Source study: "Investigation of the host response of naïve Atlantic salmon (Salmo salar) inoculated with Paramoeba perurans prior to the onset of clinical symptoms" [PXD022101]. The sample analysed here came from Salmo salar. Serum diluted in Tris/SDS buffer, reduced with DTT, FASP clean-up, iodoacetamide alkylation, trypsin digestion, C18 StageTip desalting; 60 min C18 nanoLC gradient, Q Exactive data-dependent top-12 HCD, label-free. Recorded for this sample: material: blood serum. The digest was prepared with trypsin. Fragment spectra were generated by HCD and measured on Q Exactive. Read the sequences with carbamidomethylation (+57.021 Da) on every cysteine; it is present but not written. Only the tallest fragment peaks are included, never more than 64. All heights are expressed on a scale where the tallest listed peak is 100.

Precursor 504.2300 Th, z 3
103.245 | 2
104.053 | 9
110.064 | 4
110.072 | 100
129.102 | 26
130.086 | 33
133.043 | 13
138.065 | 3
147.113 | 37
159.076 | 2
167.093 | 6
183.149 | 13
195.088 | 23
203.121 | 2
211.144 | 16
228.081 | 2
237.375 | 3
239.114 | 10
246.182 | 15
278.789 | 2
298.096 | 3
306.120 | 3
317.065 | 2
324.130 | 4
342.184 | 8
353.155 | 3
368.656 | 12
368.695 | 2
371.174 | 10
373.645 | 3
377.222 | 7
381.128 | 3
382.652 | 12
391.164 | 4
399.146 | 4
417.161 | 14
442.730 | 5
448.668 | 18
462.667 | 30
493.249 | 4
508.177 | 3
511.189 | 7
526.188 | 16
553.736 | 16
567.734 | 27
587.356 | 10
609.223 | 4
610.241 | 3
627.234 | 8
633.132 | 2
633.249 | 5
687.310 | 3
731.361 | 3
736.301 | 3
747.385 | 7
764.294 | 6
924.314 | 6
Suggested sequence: HGESDTHCPLMVK - 99%
Modifications: only the fixed ones
Formula: C62H99N19O21S2
Theoretical neutral mass: 1509.6704 Da
Mass error: -1.5 ppm
Bonds covered: 11 of 12
Protein match: Transthyretin (ttr, A0A1S3KJI0)
Taxon: Salmo salar
Residues whose order the peaks leave open: S4-D5
Peak identities: 110.07 (imm H), 147.11 (y1+), 130.09 (y1-NH3+), 462.67 (b8++), 567.73 (b10++), 129.10 (y1-H2O+), 195.09 (b2+), 526.19 (b5+), 211.14 (PL internal), 246.18 (y2+), 133.04 (imm C(cam)), 183.15 (PL-CO internal), 382.65 (b7++), 239.11 (TH internal), 587.36 (y5+), 371.17 (CPL internal), 104.05 (imm M), 627.23 (b6+), 342.18 (PLM internal), 747.39 (y6+), 511.19 (b9++), 377.22 (y3+), 924.31 (b8+), 167.09 (a2+), 764.29 (b7+), 442.73 (y7++), 633.25 (b11++), 609.22 (b6-H2O+), 399.15 (THC internal), 493.25 (y8++), 324.13 (b3+), 508.18 (b5-H2O+), 687.31 (y12++), 298.10 (HC internal), 306.12 (b3-H2O+), 373.65 (b7-H2O++), 736.30 (a7+)